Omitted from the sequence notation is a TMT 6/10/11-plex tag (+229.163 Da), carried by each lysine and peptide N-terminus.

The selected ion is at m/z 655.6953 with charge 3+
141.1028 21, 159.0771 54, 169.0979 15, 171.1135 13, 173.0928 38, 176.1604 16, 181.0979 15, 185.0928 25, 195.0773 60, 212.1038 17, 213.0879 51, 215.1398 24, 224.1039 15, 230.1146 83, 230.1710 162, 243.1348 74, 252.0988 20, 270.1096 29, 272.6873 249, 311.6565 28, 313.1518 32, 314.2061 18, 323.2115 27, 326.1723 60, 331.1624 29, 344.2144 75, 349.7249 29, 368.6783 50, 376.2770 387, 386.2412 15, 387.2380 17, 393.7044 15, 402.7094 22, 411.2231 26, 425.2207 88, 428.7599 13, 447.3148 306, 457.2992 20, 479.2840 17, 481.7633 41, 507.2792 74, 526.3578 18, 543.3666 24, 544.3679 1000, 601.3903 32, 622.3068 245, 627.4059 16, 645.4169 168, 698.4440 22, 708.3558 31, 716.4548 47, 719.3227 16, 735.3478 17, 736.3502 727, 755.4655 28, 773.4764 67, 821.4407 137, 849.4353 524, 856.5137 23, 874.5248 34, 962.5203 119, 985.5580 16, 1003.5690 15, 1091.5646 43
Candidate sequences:
  NYDNILETGATPAK (99%)
Modified residues: only the fixed ones | Chemical formula: C81[13C]8H143N19[15N]2O28 | Error: +1.0 ppm | Matched intensity: 88% | Bond coverage: 13 of 13 | Residues whose order the peaks leave open: none
Peak annotations: internal PA-CO (141.1028), internal TG (159.0771), internal PA (169.0979), internal AT (173.0928), internal TGA-H2O (212.1038), internal LE-CO (215.1398), internal TGA (230.1146), whole tag (230.1710), internal LE (243.1348), y3++ (272.6873), y4-H2O++ (314.2061), y4++ (323.2115), internal TGAT (331.1624), b1 (344.2144), y5-H2O++ (349.7249), y1 (376.2770), y6++ (387.2380), y7-H2O++ (428.7599), y2 (447.3148), a2 (479.2840), b2 (507.2792), y3-H2O (526.3578), y3 (544.3679), b3 (622.3068), y4-H2O (627.4059), y4 (645.4169), y5-H2O (698.4440), a4 (708.3558), y5 (716.4548), b4-NH3 (719.3227), b4 (736.3502), y6-H2O (755.4655), y6 (773.4764), a5 (821.4407), b5 (849.4353), y7-H2O (856.5137), y7 (874.5248), b6 (962.5203), y8-H2O (985.5580), y8 (1003.5690), b7 (1091.5646)

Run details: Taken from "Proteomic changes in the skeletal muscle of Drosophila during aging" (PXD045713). The sample was taken from Drosophila melanogaster. Experimental condition: run type: fraction series; strain: w1118; material: thorax (skeletal muscle), male; mixed conditions: age 1 week and 8 weeks; fraction: 15. Digestion was done with trypsin. Instrument: Orbitrap Fusion, HCD.